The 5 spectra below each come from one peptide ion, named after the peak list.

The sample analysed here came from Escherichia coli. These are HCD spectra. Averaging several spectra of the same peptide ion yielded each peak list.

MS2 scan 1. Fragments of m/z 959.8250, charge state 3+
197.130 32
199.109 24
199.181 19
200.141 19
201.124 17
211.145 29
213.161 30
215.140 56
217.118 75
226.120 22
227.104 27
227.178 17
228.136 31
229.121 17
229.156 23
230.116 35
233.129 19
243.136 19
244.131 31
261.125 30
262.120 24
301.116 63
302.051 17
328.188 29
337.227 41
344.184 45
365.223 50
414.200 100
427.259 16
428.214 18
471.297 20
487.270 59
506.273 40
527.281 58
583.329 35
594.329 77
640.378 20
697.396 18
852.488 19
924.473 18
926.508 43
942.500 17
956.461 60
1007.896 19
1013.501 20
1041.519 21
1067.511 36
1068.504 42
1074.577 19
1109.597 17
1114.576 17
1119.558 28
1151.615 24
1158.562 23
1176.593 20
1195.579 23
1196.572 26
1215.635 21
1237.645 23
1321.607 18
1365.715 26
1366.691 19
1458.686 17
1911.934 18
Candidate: [Carbamyl]-AGELLLGVGIPVEQHYGPMSEVAPGWK (confidence 0.90)
Calculated monoisotopic mass: 2876.4531 Da
Backbone bonds with an ion: 11 of 26
Protein's organism: Escherichia coli
Interpreted peaks:
487.270,y4
244.131,y4++
1158.562,y11
1321.607,y12
1458.686,y13
1911.934,y17
956.461,y17++
1041.519,y19++
1119.558,y21++
301.116,b3
414.200,b4
527.281,b5
640.378,b6
697.396,b7
428.214,y8-H2O++
1151.615,b22-H2O++
226.120,int(APG)

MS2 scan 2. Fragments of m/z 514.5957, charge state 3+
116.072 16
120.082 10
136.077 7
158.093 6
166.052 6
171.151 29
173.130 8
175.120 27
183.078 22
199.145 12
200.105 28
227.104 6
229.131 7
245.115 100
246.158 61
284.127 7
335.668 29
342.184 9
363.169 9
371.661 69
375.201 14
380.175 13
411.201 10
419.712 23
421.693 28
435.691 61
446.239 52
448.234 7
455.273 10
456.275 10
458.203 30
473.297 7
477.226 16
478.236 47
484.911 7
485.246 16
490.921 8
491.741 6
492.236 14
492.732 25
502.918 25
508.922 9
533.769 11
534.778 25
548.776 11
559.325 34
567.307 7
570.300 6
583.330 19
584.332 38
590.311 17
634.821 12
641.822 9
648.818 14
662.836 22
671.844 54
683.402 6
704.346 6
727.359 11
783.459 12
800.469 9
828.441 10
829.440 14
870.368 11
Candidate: AQYLIDQLLAEAR with a potassium ion in place of a proton (+37.956 Da); the site is not settled (confidence 0.99)
Protein's organism: Escherichia coli
Interpreted peaks:
175.120,y1
246.158,y2
375.201,y3
446.239,y4
559.325,y5
800.469,y7
477.226,y8++
533.769,y9++
590.311,y10++
671.844,y11++
448.234,y11+++
490.921,y12+++
200.105,b2
363.169,b3
158.093,y1-NH3
229.131,y2-NH3
662.836,y11-H2O++
727.359,y12-NH3++
183.078,b2-NH3
508.922,prec-NH3+++
136.077,imm(Y)

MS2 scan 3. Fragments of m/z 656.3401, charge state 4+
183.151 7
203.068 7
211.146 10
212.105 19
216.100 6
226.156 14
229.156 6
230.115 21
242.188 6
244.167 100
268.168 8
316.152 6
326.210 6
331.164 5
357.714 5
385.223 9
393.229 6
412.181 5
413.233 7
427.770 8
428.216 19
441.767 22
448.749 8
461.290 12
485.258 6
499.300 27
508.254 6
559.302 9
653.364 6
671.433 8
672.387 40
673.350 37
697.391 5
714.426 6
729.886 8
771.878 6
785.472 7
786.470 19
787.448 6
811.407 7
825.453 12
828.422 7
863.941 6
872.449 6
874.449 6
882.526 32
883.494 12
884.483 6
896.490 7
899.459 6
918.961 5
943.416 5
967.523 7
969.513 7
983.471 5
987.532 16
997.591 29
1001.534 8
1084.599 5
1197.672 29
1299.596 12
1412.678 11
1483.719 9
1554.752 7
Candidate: ATLKPEGQAALDQLYSQLSNLDPK + a sodium ion in place of a proton (+21.982 Da) (site open) (confidence 0.90)
Protein's organism: Escherichia coli
Interpreted peaks:
244.167,y2
673.350,y6
1001.534,y9
771.878,y13++
828.422,y14++
863.941,y15++
899.459,y16++
697.391,b7
825.453,b8
413.233,b8++
896.490,b9
448.749,b9++
967.523,b10
729.886,b14++
918.961,b17++
226.156,y2-H2O
268.168,b3-H2O
412.181,int(PEGQ)

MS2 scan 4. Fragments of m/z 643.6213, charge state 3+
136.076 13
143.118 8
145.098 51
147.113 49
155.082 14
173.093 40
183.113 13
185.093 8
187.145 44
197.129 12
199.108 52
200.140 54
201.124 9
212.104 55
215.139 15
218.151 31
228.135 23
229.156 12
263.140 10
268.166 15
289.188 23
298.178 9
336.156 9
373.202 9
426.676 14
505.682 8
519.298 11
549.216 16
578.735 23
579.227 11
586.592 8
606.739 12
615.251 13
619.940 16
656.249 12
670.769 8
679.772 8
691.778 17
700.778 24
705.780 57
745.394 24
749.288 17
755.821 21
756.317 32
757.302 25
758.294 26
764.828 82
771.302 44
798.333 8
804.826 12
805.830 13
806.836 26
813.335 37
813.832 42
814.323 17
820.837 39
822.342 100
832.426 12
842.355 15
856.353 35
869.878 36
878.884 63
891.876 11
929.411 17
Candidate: ATIDGLENMNSPEMVAAK, carrying a potassium ion in place of a proton (+37.956 Da) at an undetermined site (confidence 0.99)
Protein's organism: Escherichia coli
Interpreted peaks:
147.113,y1
218.151,y2
289.188,y3
145.098,y3++
519.298,y5
745.394,y7
373.202,y7++
832.426,y8
764.828,y14++
822.342,y15++
878.884,y16++
929.411,y17++
619.940,y17+++
173.093,b2
200.140,y2-H2O
201.124,y2-NH3
670.769,y12-H2O++
755.821,y14-H2O++
756.317,y14-NH3++
813.335,y15-H2O++
813.832,y15-NH3++
869.878,y16-H2O++
155.082,b2-H2O
268.166,b3-H2O
185.093,int(SP)
187.145,int(TI-CO)
197.129,int(TI-H2O)
215.139,int(TI)
814.323,y15-NH3++ 13C

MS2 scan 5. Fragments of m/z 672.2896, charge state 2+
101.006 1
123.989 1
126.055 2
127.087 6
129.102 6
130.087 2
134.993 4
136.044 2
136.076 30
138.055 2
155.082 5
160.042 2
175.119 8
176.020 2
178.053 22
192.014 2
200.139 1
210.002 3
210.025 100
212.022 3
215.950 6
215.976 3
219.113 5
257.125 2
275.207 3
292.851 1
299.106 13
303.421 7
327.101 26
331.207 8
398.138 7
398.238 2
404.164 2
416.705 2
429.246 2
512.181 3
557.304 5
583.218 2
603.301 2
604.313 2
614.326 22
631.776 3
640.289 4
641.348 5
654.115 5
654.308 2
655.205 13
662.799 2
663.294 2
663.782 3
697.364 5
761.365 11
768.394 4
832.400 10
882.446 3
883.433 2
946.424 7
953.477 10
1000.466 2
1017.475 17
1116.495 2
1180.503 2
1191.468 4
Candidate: YM[Dioxidation]ANAM[Oxidation]GPEGVR (confidence 0.99)
Calculated monoisotopic mass: 1342.5646 Da
Backbone bonds with an ion: 9 of 11
Protein's organism: Escherichia coli
Interpreted peaks:
175.119,y1
331.207,y3
557.304,y5
614.326,y6
761.365,y7
832.400,y8
416.705,y8++
1017.475,y10
1180.503,y11
327.101,b2
398.138,b3
512.181,b4
583.218,b5
697.364,y7-CH4SO
768.394,y8-CH4SO
882.446,y9-CH4SO
953.477,y10-CH4SO
1000.466,y10-NH3
299.106,a2
640.289,prec-CH4SO++
663.782,prec-NH3++
127.087,int(GP-CO)
155.082,int(GP)
257.125,int(ANA)
404.164,int(ANAM[Oxidation])
136.076,imm(Y)